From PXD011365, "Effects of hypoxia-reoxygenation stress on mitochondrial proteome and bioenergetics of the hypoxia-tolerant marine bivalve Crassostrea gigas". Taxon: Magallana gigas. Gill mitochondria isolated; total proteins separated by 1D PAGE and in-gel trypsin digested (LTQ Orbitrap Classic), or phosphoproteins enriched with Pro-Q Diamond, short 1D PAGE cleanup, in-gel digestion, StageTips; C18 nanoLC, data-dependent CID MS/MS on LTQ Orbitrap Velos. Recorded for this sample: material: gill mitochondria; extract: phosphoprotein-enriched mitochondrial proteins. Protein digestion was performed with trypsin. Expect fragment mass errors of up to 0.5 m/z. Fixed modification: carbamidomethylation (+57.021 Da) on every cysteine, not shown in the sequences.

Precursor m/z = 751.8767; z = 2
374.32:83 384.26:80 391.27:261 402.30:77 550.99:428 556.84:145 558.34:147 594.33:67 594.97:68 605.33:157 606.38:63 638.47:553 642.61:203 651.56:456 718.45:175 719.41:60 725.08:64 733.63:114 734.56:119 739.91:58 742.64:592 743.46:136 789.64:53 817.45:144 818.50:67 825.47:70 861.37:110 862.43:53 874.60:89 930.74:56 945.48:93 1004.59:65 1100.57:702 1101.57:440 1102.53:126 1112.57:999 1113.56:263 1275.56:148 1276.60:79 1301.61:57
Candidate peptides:
1) SIGGSPGEVICQVAK with an M+1 precursor	0.75
Precursor neutral mass: 1501.739 Da (M+1 peak)
Fragment ions: y5 = 605.33 | y6 = 718.45 | y7 = 817.45 | y10 = 1100.57 | y10^2 = 550.99 | y11^2 = 594.33 | y13 = 1301.61 | y13^2 = 651.56 | b5 = 402.30 | y13-H2O^2 = 642.61 | b5-H2O = 384.26 | a5 = 374.32 | p-H2O^2 = 742.64 | y5 isotope = 606.38 | y6 isotope = 719.41 | y7 isotope = 818.50 | y10 isotope = 1101.57